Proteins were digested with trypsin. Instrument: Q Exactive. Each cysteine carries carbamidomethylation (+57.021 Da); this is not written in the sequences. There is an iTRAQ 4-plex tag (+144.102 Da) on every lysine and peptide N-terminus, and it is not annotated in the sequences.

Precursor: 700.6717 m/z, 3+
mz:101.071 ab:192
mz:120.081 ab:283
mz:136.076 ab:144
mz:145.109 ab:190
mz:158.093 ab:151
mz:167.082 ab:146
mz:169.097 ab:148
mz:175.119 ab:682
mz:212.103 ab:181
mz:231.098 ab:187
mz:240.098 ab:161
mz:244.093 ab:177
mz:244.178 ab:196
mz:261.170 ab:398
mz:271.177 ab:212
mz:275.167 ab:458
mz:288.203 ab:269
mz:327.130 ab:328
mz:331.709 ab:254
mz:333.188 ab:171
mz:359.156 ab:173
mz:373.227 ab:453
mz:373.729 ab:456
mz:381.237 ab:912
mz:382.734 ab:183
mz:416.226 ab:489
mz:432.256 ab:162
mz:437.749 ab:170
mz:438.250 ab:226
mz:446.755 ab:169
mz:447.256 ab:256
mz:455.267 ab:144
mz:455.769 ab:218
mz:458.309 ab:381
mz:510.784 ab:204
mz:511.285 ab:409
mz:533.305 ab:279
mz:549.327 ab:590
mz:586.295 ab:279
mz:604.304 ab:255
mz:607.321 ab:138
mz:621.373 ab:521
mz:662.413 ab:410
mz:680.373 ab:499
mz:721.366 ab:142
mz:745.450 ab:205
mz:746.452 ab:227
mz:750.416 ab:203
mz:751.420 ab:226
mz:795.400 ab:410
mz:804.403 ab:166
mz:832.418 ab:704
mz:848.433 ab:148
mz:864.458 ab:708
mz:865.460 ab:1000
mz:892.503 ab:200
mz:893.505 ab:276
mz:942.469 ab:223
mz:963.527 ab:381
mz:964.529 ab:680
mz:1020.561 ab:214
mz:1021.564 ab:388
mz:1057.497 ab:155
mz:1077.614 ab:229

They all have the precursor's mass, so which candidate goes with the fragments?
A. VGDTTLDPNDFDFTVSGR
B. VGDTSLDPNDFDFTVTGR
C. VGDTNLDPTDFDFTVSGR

B
Matches among the b and y ions: 3 for A, 12 for B and 3 for C.

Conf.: 99%
Fragment matches: b7 at 832.418, y1 at 175.119, y6 at 680.373, b3 at 416.226, y7 at 795.400, DPN internal at 327.130, Imm-F at 120.081, y5 at 533.305, b5-H2O at 586.295, b5 at 604.304, y8 at 942.469, b1 at 244.178, tag ion at 145.109, y3 at 333.188, y4 at 432.256, y9 at 1057.497, y1-NH3 at 158.093